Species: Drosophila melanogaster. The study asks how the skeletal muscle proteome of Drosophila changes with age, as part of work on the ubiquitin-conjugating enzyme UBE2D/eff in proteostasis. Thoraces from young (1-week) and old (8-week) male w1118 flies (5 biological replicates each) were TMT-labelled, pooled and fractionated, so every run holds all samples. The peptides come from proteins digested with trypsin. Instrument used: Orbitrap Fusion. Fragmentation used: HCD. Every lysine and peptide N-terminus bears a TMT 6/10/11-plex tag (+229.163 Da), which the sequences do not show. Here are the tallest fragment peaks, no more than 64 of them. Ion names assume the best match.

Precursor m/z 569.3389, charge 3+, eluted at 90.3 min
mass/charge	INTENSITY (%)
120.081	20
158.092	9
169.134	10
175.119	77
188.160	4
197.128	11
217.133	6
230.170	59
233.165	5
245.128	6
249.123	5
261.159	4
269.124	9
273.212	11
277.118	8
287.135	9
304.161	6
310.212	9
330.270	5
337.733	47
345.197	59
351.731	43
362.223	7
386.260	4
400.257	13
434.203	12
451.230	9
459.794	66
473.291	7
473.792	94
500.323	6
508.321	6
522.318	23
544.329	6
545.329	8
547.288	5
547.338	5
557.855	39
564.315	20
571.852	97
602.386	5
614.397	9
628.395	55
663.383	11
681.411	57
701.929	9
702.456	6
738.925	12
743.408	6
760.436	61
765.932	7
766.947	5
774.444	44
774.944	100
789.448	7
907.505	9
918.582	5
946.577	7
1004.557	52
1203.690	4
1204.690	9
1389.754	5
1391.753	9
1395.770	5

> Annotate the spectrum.
175.119 = y1+ +R, 304.161 = y2+ +E, 451.230 = y3+ +F, 564.315 = y4+ +L, 663.383 = y5+ +V, 760.436 = y6+ +P, 907.505 = y7+ +F, 1004.557 = y8+ +P, 681.411 = y9++ +K, 345.197 = b1+ +D, 702.456 = b2+ +K, 351.731 = b2++, 400.257 = b3++ +P, 946.577 = b4+ +F, 473.792 = b4++, 522.318 = b5++ +P, 571.852 = b6++ +V, 628.395 = b7++ +L, 701.929 = b8++ +F, 158.092 = y1-NH3+, 287.135 = y2-NH3+, 434.203 = y3-NH3+, 547.288 = y4-NH3+, 743.408 = y6-NH3+, 918.582 = a4+, 169.134 = internal-PV-CO, 197.128 = internal-PV, 217.133 = internal-PF-CO, 233.165 = internal-LF-CO, 245.128 = internal-PF, 249.123 = internal-FE-CO, 261.159 = internal-LF, 277.118 = internal-FE, 310.212 = internal-PVL, 602.386 = internal-KPF, 120.081 = immonium F, 230.170 = cleaved tag

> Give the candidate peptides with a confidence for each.
DKPFPVLFER (0.99)

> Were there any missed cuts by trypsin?
Zero missed sites.

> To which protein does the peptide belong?
Phytanoyl-CoA dioxygenase domain containing 1 (Phyhd1, Q9VGY8), residues 277 to 286.

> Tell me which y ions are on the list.
y1, y2, y3, y4, y5, y6, y7, y8 and y9.

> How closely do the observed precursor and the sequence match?
With a calculated m/z of 569.3396, the error comes to -1.2 ppm.